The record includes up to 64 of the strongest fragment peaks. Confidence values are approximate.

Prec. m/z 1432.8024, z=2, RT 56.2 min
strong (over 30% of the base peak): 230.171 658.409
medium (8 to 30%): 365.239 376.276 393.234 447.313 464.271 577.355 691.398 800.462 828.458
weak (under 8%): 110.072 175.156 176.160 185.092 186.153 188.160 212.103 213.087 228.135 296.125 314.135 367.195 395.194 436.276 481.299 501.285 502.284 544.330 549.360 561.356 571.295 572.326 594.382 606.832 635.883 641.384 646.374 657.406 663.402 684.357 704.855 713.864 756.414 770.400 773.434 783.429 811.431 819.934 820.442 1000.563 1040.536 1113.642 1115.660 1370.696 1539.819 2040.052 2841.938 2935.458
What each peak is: 110.072 Imm-H; 185.092 PD-CO internal; 212.103 PN internal; 213.087 PD internal; 228.135 LN internal; 230.171 tag ion; 296.125 PDT-H2O internal; 314.135 PDT internal; 365.239 a1; 376.276 y1; 393.234 b1; 436.276 a2; 447.313 y2; 464.271 b2; 544.330 y3-NH3; 549.360 a3; 561.356 y3; 577.355 b3; 641.384 y4-NH3; 658.409 y4; 663.402 a4; 691.398 b4; 704.855 b11-H2O^2+; 713.864 b11^2+; 756.414 y5-NH3; 770.400 b12^2+; 773.434 y5; 800.462 a5; 811.431 b5-NH3; 819.934 b13^2+; 820.442 b13^2+ M+1; 828.458 b5; 1000.563 y7; 1040.536 b7; 1113.642 y8
Possible peptides:
1) (tmt)-YALNHPDTVEGLVLINIDPNAK(tmt) [99%]
Calculated monoisotopic mass: 2863.5849 Da; Precursor mass error: +1.9 ppm; Intensity explained: 90%; Neutral mass: 2863.590 Da

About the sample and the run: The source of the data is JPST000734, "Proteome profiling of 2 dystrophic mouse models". The analysed material came from Mus musculus. The protease here was trypsin. The instrument in this experiment was Q Exactive; ions were fragmented by HCD.